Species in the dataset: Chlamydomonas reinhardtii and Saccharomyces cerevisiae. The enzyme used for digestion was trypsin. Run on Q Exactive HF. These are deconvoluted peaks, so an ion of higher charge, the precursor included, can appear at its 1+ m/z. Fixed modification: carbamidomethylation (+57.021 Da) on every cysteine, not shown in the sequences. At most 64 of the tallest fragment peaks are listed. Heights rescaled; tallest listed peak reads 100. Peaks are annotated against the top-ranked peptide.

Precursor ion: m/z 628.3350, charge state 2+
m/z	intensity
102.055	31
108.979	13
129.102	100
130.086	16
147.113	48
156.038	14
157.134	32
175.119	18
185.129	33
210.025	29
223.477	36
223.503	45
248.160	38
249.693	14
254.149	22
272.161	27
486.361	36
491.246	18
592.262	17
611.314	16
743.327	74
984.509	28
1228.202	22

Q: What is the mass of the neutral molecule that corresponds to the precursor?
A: The neutral mass is 1254.655 Da, from (m/z − 1.00728) × 2.

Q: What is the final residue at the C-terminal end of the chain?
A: Lysine (K)

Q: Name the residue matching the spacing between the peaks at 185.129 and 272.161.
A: The separation is 87.032, consistent with serine (S) at residue mass 87.032.

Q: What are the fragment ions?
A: y(1) at 147.113, y(2) at 248.160, y(4) at 491.246, y(6) at 743.327, y(8) at 984.509, b(2) at 185.129, b(3) at 272.161, y(1)-H2O at 129.102, y(1)-NH3 at 130.086, b(3)-H2O at 254.149, a(2) at 157.134, Imm-E at 102.055

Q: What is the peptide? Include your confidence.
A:
1) IASLKHDNETK, confident

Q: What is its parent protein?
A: 26S proteasome regulatory subunit RPN3 (RPN3, P40016, Saccharomyces cerevisiae), residues 220 to 230.

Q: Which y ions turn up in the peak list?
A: y1, y2, y4, y6 and y8.

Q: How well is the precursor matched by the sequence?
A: Taking 628.3357 as the calculated m/z, the error equals -1.1 ppm.